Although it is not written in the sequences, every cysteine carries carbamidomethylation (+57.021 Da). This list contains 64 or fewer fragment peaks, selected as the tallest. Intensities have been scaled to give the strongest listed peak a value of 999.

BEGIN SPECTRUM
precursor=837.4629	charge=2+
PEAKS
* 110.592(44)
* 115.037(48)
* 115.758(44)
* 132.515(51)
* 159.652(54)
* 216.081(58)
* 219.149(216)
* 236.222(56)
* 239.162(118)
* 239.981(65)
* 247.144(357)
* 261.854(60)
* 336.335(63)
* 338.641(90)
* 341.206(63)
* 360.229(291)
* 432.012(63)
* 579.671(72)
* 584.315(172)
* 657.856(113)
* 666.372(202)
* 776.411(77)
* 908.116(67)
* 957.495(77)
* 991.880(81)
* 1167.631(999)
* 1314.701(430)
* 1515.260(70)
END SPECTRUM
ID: FVIFPIQYPDIWK[+8.0142] 99%
Modifications: a heavy SILAC label on K13; Elemental formula: C80[13C]6H120N14[15N]2O18; Calculated monoisotopic mass: 1672.9109 Da; Precursor mass error: +0.2 ppm; Bond coverage: 6 of 12; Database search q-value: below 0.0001; Neutral mass: 1672.911 Da
Ion assignments: y2 341.206, y5 666.372, y7 957.495, y9 1167.631, y9(2+) 584.315, y10 1314.701, y10(2+) 657.856, b2 247.144, b3 360.229, a2 219.149

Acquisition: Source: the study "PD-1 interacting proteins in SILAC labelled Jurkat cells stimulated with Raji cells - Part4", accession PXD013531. Species: Homo sapiens. The enzyme used for digestion was trypsin. Tandem mass spectra were obtained on Orbitrap Fusion Lumos. Fragment m/z values are singly charged equivalents where a charge could be assigned, and as recorded otherwise.